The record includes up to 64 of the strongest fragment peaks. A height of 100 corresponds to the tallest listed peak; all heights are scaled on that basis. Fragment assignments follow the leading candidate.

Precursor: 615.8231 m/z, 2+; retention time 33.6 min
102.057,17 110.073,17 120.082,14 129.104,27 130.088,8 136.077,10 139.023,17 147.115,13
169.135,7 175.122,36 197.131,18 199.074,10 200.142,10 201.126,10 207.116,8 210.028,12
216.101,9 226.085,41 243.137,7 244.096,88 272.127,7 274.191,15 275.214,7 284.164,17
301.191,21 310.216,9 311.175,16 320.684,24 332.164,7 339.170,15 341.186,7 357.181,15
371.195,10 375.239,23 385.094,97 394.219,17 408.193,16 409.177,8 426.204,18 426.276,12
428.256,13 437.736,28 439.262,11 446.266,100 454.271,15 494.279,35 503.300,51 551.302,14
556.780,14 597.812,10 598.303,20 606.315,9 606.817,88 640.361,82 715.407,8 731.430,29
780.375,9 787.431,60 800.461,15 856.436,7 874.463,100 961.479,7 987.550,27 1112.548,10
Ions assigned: 874.463 = y7; 244.096 = b2; 606.817 = prec-H2O++; 640.361 = y5; 787.431 = y6; 503.300 = y4; 226.085 = b2-H2O; 175.122 = y1; 494.279 = y8++; 437.736 = y7++; 987.550 = y8; 320.684 = y5++; 375.239 = y3; 426.204 = b4-H2O; 394.219 = y6++; 102.057 = a1; 110.073 = immonium H; 357.181 = b3; 274.191 = y2; 339.170 = b3-H2O; 120.082 = immonium F; 551.302 = y9++; 201.126 = internal LS; 216.101 = a2
Possible identities:
1. ENLSFHQTVR (prob. 99%)
Modifications: none
Chemical formula: C53H83N17O17
Precursor mass error: +13.3 ppm
Bond coverage: 9 of 9
Protein: Thymidylate kinase (tmk, A0A9Q3SU05)
Species: Leuconostoc gasicomitatum
Observed mass: 1229.632 Da

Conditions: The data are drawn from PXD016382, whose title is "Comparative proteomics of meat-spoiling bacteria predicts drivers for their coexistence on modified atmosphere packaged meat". Conditions of this sample: material: bacterial cells; medium: meat simulation medium; time: exponential growth phase. Digestion: trypsin. Recorded with HCD fragmentation (instrument: Q Exactive HF-X).